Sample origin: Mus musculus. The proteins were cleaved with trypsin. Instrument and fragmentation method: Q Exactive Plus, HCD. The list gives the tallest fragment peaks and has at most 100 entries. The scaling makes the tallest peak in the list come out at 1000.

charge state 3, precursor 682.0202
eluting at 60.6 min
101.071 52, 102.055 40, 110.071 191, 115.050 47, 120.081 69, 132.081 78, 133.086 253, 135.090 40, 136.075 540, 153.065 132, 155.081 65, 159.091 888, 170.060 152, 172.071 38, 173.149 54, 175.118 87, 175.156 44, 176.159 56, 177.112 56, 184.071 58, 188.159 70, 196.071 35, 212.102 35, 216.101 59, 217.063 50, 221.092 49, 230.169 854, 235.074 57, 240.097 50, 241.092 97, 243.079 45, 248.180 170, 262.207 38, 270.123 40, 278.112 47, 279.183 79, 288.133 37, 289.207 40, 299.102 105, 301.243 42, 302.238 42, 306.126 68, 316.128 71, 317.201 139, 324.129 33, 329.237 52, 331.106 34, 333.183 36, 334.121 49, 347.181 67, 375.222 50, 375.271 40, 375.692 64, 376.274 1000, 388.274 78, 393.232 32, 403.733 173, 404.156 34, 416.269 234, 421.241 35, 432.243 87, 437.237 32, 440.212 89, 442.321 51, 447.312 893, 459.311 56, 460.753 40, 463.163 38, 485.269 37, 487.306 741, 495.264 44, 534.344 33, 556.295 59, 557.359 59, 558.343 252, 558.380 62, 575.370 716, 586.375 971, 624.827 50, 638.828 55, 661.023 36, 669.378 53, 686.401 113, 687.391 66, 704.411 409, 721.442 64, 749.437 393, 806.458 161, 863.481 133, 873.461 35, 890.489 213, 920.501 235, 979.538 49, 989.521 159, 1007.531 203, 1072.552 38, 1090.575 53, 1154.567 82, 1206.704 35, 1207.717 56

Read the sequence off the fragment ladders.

Given a precursor m/z of 682.0202 and a charge of 3+, the neutral mass equals 2043.039 Da.

From the C-terminus, the y series, with water plus one proton (19.018) as its origin:
y1 376.274: +357.256 = K(+229.16)
y2 447.312: +71.038 = A
y3 575.370: +128.058 = Q
y4 704.411: +129.041 = E
y5 890.489: +186.078 = W
End of the y ladder to MH+: 1153.56 = unidentified residues

b ladder, read from the N-terminal end, beginning with a proton (1.007):
b1 317.201: +316.194 = S with the terminal +229.16
b2 416.269: +99.068 = V
b3 487.306: +71.037 = A
b4 586.375: +99.069 = V
b5 749.437: +163.062 = Y
b6 806.458: +57.021 = G
b7 863.481: +57.023 = G
b8 920.501: +57.020 = G
b9 1007.531: +87.030 = S
b10 1154.567: +147.036 = M(+15.99)

Peptide: (tmt)-SVAVYGGGSM(ox)WEQAK(tmt) | calculated mass: 2043.050 Da.

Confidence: 99%
Interpreted peaks:
y1: 376.274
y2: 447.312
y3: 575.370
y4: 704.411
y5: 890.489
b1: 317.201
b2: 416.269
b3: 487.306
b4: 586.375
b5: 749.437
b6: 806.458
b7: 863.481
b8: 920.501
b9: 1007.531
b10: 1154.567
y3-H2O: 557.359
y3-NH3: 558.343
y4-H2O: 686.401
y4-NH3: 687.391
y5-NH3: 873.461
y5-NH3++: 437.237
b9-H2O: 989.521
b10-CH4SO: 1090.575
a1: 289.207
a2: 388.274
a3: 459.311
a4: 558.380
a5: 721.442
a9: 979.538
internal GG: 115.050
internal GGG: 172.071
internal SM(ox)-H2O: 217.063
internal YG: 221.092
internal SM(ox): 235.074
internal YGG: 278.112
internal WE-CO: 288.133
internal M(ox)W-CO: 306.126
internal WE: 316.128
internal M(ox)W: 334.121
internal M(ox)WE: 463.163
immonium Q: 101.071
immonium E: 102.055
immonium Y: 136.075
immonium W: 159.091
tag ion: 230.169